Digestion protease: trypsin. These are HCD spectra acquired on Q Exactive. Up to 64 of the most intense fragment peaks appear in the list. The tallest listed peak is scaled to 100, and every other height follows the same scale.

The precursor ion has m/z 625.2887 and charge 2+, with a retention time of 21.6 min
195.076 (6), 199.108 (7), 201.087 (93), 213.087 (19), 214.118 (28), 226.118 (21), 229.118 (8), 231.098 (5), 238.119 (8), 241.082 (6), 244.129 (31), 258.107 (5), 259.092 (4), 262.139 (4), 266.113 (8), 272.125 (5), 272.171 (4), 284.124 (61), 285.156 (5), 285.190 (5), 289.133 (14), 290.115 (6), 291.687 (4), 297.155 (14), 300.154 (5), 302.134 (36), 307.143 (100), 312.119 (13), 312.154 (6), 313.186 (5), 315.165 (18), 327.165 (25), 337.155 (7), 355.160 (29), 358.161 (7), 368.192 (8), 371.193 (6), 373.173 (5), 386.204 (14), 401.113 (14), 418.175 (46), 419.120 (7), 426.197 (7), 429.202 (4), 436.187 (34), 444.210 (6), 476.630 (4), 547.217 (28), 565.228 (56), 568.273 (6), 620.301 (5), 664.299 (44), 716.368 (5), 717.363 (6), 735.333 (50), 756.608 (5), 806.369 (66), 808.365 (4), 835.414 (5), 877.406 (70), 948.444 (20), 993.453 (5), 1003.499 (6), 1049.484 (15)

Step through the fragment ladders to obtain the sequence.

Charge 2+ and m/z 625.2887 put the neutral mass of the precursor at 1248.563 Da.

Reading the y ions from the C-terminus, with water plus a proton (19.018) as the start:
y2 307.143: +288.125 = a gap that fits C(+57.02) + K (order open)
y3 436.187: +129.044 = E
y4 565.228: +129.041 = E
y5 664.299: +99.071 = V
y6 735.333: +71.034 = A
y7 806.369: +71.036 = A
y8 877.406: +71.037 = A
y9 948.444: +71.038 = A
y10 1049.484: +101.040 = T
From the last y ion to the whole peptide (MH+): 200.09 = a gap that fits A + E (order open)

The b series goes from the N-terminus, and its starting value is a proton (1.007):
b2 201.087: +200.080 = a gap that fits A + E (order open)
b3 302.134: +101.047 = T
b4 373.173: +71.039 = A
b5 444.210: +71.037 = A

What the steps support is [200.080]TAAAAVEE[288.125]; they leave the rest open.

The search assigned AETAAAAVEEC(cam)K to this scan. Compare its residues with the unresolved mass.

The gap of 200.080 is AE, calculated 200.080.
The gap of 288.125 is C(cam)K, calculated 288.126.
Total: 1248.566 Da calculated, 1248.563 Da from the precursor.

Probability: 99%
Peak assignments: 201.087 = b2; 213.087 = internal ET-H2O; 214.118 = internal AAA; 226.118 = internal TAA-H2O; 229.118 = internal VE; 231.098 = internal ET; 241.082 = internal EE-H2O; 244.129 = internal TAA; 259.092 = internal EE; 284.124 = b3-H2O; 285.156 = internal AAAA; 289.133 = y2-H2O; 290.115 = y2-NH3; 300.154 = internal AVE; 302.134 = b3; 307.143 = y2; 313.186 = internal AAAV; 315.165 = internal TAAA; 355.160 = b4-H2O; 358.161 = internal VEE; 371.193 = internal AAVE; 373.173 = b4; 401.113 = internal EEC(cam)-H2O; 418.175 = y3-H2O; 419.120 = internal EEC(cam); 426.197 = b5-H2O; 436.187 = y3; 444.210 = b5; 547.217 = y4-H2O; 565.228 = y4; 568.273 = b7-H2O; 664.299 = y5; 735.333 = y6; 806.369 = y7; 877.406 = y8; 948.444 = y9; 1049.484 = y10